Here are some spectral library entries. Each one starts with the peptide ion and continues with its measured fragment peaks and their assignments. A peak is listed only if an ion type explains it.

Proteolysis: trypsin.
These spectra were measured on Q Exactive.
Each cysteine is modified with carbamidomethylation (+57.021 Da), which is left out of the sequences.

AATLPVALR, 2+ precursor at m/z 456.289
112.087; 14 imm(R-NH3)
115.087; 96 a2
143.082; 101 b2
158.093; 17 y1-NH3
169.134; 170 internal PV-CO
175.119; 165 y1
197.129; 64 internal PV
226.119; 218 b3-H2O
244.129; 163 b3
268.166; 91 internal PVA
359.240; 89 y3
381.248; 20 internal LPVA
458.308; 26 y4
538.333; 31 y5-NH3
555.362; 999 y5
668.444; 35 y6
769.495; 50 y7
Certainty: 0.99

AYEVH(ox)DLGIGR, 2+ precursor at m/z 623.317
102.056; 43 imm(E)
112.087; 23 imm(R-NH3)
136.076; 999 imm(Y)
158.093; 83 y1-NH3
175.120; 305 y1
207.114; 739 a2
215.114; 67 y2-NH3
232.140; 289 y2
235.108; 226 b2
265.119; 44 internal YE-CO
293.113; 60 internal YE
345.224; 61 y3
402.247; 323 y4
515.331; 275 y5
630.359; 136 y6
766.390; 182 y7-NH3
783.409; 133 y7
882.480; 186 y8
993.503; 118 y9-H2O
1011.524; 319 y9
Certainty: 0.90